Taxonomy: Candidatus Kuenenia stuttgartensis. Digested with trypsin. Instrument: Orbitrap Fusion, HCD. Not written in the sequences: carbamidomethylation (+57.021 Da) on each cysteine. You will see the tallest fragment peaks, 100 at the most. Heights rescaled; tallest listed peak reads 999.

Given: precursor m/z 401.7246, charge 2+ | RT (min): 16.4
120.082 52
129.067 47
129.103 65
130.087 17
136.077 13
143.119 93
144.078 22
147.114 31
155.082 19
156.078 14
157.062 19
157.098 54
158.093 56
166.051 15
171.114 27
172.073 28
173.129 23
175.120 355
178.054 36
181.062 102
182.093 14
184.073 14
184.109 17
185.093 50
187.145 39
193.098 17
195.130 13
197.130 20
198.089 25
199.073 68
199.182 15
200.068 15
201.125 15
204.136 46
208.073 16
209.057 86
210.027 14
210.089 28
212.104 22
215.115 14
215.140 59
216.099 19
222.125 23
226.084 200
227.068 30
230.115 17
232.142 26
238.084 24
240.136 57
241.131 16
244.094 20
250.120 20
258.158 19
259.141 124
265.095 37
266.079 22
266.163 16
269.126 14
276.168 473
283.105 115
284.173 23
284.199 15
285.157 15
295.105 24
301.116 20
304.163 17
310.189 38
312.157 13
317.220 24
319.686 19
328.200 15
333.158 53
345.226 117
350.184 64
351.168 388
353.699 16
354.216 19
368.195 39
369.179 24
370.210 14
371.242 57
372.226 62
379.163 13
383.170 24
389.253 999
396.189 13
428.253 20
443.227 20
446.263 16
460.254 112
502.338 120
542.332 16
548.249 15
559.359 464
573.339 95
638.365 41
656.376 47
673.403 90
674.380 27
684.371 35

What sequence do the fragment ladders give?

Charge 2+ and m/z 401.7246 put the neutral mass of the precursor at 801.435 Da.

Series: y; read from: C-terminus; start: water plus a proton (19.018):
y1 175.120: +156.102 = R
y2 276.168: +101.048 = T
y3 389.253: +113.085 = L/I
y4 502.338: +113.085 = L/I
y5 559.359: +57.021 = G
y6 673.403: +114.044 = N
From the end of the y ladder to the whole peptide (MH+): 129.04 = E

b ladder (N-terminus first), start = proton (1.007):
b2 244.094: +243.087 = a gap that could be D + Q, or E + N, or G + W
b3 301.116: +57.022 = G

Peptide matched to the spectrum: ENGLLTR, computed mass 801.434 Da. Note that the steps do not separate L from I.

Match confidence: 99%
Interpreted peaks: 143.119 (GL-CO internal), 144.078 (NG-CO internal), 158.093 (y1-NH3), 171.114 (GL internal), 172.073 (NG internal), 175.120 (y1), 187.145 (LT-CO internal), 197.130 (LT-H2O internal), 215.140 (LT internal), 216.099 (a2), 226.084 (b2-H2O), 227.068 (b2-NH3), 244.094 (b2), 258.158 (y2-H2O), 259.141 (y2-NH3), 276.168 (y2), 283.105 (b3-H2O), 284.199 (GLL internal), 285.157 (NGL internal), 301.116 (b3), 328.200 (y6-H2O++), 371.242 (y3-H2O), 372.226 (y3-NH3), 389.253 (y3), 396.189 (b4-H2O), 502.338 (y4), 542.332 (y5-NH3), 559.359 (y5), 656.376 (y6-NH3), 673.403 (y6)